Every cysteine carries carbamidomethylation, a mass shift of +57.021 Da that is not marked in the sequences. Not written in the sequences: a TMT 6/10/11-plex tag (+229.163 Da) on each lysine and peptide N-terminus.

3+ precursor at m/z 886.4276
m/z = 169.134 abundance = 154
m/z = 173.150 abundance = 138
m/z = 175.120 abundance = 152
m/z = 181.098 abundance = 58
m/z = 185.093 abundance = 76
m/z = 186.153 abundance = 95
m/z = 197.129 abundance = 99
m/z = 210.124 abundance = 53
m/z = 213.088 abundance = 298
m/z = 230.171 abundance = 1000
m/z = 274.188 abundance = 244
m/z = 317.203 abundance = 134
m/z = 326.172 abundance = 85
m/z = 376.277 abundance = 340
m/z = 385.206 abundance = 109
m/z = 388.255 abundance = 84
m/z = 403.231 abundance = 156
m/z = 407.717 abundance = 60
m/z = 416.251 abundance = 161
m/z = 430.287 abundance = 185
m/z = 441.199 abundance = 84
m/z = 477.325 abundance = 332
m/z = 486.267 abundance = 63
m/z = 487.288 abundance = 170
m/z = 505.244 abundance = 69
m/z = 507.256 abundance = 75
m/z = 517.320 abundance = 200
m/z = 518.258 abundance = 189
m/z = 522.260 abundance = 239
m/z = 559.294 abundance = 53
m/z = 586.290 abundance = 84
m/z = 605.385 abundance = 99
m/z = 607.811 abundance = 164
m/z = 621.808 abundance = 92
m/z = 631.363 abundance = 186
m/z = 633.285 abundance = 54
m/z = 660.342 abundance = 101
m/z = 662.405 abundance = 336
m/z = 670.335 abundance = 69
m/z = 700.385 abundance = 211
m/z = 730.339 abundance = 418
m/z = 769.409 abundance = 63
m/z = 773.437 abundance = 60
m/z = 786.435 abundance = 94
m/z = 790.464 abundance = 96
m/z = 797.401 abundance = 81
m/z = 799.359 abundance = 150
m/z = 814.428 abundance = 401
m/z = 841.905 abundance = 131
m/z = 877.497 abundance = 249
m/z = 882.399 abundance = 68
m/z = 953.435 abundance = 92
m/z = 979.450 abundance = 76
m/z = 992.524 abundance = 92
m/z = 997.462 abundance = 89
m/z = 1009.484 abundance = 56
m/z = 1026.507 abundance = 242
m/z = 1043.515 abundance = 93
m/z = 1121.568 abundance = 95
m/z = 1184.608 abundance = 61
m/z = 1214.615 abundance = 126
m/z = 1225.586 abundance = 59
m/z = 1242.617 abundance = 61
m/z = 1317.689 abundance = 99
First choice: WAS(ph)SREDAGAPVEDSQGQTK - about even, 50%; alternatively WASS(ph)REDAGAPVEDSQGQTK - about even, 45%
Protein's organism: Mus musculus
Observed mass: 2656.261 Da
Ion assignments (top candidate):
230.17,tag ion
326.17,internal PVE
376.28,y1+
388.26,a1+
416.25,b1+
441.20,internal PVED
477.33,y2+
487.29,b2+
522.26,b7-H3PO4++
586.29,b9-H3PO4++
605.39,y3+
621.81,b10-H3PO4++
662.41,y4+
670.34,b11-H3PO4++
773.44,y5-NH3+
790.46,y5+
841.91,b14-H3PO4++
877.50,y6+
992.52,y7+
1043.52,b7-H3PO4+
1121.57,y8+
1242.62,b10-H3PO4+
1317.69,y10+

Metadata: The sample material stems from Mus musculus. Sample conditions: strain: C57BL/6J; material: pancreatic islets.